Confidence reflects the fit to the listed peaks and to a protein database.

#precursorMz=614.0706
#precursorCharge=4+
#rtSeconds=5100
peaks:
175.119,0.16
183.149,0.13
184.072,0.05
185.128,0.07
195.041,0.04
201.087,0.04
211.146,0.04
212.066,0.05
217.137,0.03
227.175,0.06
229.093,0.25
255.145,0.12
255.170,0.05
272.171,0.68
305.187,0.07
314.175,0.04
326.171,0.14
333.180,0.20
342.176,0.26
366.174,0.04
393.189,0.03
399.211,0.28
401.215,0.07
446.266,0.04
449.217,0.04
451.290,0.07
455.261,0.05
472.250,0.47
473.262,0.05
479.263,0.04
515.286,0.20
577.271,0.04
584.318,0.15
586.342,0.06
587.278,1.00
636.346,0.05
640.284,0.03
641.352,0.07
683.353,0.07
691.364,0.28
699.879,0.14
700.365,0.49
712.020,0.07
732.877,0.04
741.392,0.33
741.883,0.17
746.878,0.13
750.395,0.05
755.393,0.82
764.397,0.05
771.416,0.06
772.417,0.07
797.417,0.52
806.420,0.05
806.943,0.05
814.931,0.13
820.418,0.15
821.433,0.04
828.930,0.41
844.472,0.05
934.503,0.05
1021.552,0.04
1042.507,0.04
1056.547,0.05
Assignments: 175.119 [y1] | 183.149 [LP-28 internal] | 201.087 [AE internal] | 211.146 [LP internal] | 212.066 [b2-17] | 227.175 [LL internal] | 229.093 [b2] | 255.145 [y2-17] | 272.171 [y2] | 326.171 [PLD internal] | 342.176 [b3] | 366.174 [IDH internal] | 399.211 [y7^2] | 401.215 [y3] | 449.217 [PHVD internal] | 455.261 [b4] | 472.250 [y4] | 479.263 [LIDH internal] | 577.271 [PHVDQ internal] | 584.318 [b10^2] | 587.278 [y5] | 691.364 [b12^2] | 700.365 [y6] | 746.878 [b13-17^2] | 755.393 [b13^2] | 797.417 [y7] | 828.930 [b14^2] | 1056.547 [y18^2]
ID: NNLLIDHLPHVDQFPLDAEPR [99%]
Elemental formula: C110H169N31O33 | Theoretical neutral mass: 2452.2499 Da | Matched intensity: 71% | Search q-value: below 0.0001 | Protein's organism: Paracoccus denitrificans | Measured neutral mass: 2452.253 Da | Stretches of unproven order: I5-H10, V11-D12

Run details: Source organism: Paracoccus denitrificans SD1. Sample conditions: material: cells. Digestion protease: trypsin. Instrument used: Orbitrap Exploris 480. Fragmentation used: HCD.